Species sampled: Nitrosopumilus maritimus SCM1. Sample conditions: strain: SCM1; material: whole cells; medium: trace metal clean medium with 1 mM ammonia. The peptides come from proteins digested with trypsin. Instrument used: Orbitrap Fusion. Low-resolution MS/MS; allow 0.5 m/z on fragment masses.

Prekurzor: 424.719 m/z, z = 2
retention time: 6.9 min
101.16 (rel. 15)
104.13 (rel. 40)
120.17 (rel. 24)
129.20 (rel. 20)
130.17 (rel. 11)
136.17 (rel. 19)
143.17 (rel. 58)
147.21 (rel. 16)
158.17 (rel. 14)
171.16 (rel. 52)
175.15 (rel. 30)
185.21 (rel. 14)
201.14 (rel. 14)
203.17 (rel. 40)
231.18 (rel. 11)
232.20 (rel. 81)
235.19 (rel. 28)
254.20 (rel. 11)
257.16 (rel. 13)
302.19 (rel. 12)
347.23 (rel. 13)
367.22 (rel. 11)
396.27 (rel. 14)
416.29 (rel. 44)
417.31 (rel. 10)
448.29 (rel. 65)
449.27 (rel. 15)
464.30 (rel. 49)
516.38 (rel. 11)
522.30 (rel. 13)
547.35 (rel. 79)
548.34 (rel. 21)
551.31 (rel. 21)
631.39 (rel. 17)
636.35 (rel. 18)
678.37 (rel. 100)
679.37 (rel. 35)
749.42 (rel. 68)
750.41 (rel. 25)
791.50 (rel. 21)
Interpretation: VAMVTDGR (99%)
Chemical formula: C34H61N11O12S
Monoisotopic mass: 847.4222 Da
Explained intensity: 60%
Backbone bonds with an ion: 7 of 7
From protein: Dihydroxy-acid dehydratase (ilvD, A9A271)
Protein positions: 462-469
Species: Nitrosopumilus maritimus
Measured neutral mass: 847.423 Da
Stretches of unproven order: none
Fragment matches: immonium M at 104.13, a2+ at 143.17, y1-NH3+ at 158.17, b2+ at 171.16, y1+ at 175.15, y2+ at 232.20, b3+ at 302.19, y3+ at 347.23, y4+ at 448.29, y4+ M+1 at 449.27, y5+ at 547.35, y5+ M+1 at 548.34, y6+ at 678.37, y6+ M+1 at 679.37, y7+ at 749.42, y7+ M+1 at 750.41